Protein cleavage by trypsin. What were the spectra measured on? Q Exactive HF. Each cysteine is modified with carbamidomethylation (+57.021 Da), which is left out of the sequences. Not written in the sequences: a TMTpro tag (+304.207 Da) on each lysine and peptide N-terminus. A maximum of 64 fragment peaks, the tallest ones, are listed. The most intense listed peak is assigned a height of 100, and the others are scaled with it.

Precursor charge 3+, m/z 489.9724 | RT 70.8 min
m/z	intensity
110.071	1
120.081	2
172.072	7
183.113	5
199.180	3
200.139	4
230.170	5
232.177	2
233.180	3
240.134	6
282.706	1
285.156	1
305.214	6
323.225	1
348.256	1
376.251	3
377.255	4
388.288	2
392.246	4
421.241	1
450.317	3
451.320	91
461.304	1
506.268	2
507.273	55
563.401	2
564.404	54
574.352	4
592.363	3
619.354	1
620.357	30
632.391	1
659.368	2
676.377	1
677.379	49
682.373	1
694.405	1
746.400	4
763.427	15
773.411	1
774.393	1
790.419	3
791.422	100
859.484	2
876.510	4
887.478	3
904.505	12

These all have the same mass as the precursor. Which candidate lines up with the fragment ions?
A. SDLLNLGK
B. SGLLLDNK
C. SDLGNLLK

The answer is C, SDLGNLLK.

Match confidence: almost certain, 99%
Labelled peaks:
172.072: internal GN
282.706: y2^2+
285.156: internal LGN
305.214: tag ion
392.246: b1
451.320: y1
507.273: b2
564.404: y2
592.363: a3
620.357: b3
659.368: b4-H2O
677.379: b4
763.427: a5
773.411: b5-H2O
774.393: b5-NH3
791.422: b5
876.510: a6
887.478: b6-NH3
904.505: b6